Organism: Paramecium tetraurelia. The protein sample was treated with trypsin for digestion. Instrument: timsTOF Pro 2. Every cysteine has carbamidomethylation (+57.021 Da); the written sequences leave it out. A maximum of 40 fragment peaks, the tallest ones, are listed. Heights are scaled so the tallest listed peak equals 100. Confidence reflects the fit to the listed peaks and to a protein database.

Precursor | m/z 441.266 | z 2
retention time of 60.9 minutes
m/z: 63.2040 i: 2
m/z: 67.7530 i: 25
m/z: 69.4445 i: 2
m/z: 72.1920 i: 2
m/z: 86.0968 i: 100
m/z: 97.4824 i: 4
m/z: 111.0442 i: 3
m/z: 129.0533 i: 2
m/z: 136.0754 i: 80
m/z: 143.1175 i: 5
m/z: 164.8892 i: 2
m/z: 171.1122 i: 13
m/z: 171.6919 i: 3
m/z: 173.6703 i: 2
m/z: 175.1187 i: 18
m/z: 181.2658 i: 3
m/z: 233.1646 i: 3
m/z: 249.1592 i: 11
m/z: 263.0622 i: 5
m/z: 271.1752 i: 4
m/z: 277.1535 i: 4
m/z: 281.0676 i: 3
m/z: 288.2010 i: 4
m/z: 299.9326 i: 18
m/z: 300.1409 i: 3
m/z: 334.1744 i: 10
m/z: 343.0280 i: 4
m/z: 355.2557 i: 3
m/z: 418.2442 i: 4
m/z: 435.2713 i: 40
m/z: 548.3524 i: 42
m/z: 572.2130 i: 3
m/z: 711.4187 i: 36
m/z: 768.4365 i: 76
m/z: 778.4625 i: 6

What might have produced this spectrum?
LGYLFIR - 98%

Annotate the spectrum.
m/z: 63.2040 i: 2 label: none
m/z: 67.7530 i: 25 label: none
m/z: 69.4445 i: 2 label: none
m/z: 72.1920 i: 2 label: none
m/z: 86.0968 i: 100 label: imm(L/I)
m/z: 97.4824 i: 4 label: none
m/z: 111.0442 i: 3 label: none
m/z: 129.0533 i: 2 label: none
m/z: 136.0754 i: 80 label: imm(Y)
m/z: 143.1175 i: 5 label: a2
m/z: 164.8892 i: 2 label: none
m/z: 171.1122 i: 13 label: b2
m/z: 171.6919 i: 3 label: none
m/z: 173.6703 i: 2 label: none
m/z: 175.1187 i: 18 label: y1
m/z: 181.2658 i: 3 label: none
m/z: 233.1646 i: 3 label: none
m/z: 249.1592 i: 11 label: int YL-28
m/z: 263.0622 i: 5 label: none
m/z: 271.1752 i: 4 label: y2-17
m/z: 277.1535 i: 4 label: int YL
m/z: 281.0676 i: 3 label: none
m/z: 288.2010 i: 4 label: y2
m/z: 299.9326 i: 18 label: none
m/z: 300.1409 i: 3 label: none
m/z: 334.1744 i: 10 label: b3
m/z: 343.0280 i: 4 label: none
m/z: 355.2557 i: 3 label: none
m/z: 418.2442 i: 4 label: y3-17
m/z: 435.2713 i: 40 label: y3
m/z: 548.3524 i: 42 label: y4
m/z: 572.2130 i: 3 label: none
m/z: 711.4187 i: 36 label: y5
m/z: 768.4365 i: 76 label: y6
m/z: 778.4625 i: 6 label: none